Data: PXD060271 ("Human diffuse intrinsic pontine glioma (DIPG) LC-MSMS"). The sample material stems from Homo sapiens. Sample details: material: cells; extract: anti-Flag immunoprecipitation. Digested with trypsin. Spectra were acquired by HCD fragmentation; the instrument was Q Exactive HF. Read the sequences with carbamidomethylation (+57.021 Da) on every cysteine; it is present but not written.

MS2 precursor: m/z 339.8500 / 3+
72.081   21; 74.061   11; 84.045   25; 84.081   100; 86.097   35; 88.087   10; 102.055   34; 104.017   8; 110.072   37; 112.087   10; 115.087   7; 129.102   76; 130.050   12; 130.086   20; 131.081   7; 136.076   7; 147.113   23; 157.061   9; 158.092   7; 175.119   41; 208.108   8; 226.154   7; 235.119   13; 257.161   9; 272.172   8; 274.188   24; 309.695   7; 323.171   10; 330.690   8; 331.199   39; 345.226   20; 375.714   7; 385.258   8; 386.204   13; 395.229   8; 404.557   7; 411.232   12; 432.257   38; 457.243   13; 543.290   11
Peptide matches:
  KQEAESAVR - 99%
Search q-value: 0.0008
Measured neutral mass: 1016.528 Da
Fragment matches:
72.081	Imm-V
84.045	Imm-E-H2O
84.081	Imm-K-NH3
102.055	Imm-E
112.087	Imm-R-NH3
158.092	y1-NH3
175.119	y1
257.161	b2
274.188	y2
345.226	y3
386.204	b3
432.257	y4
457.243	b4
543.290	y5-H2O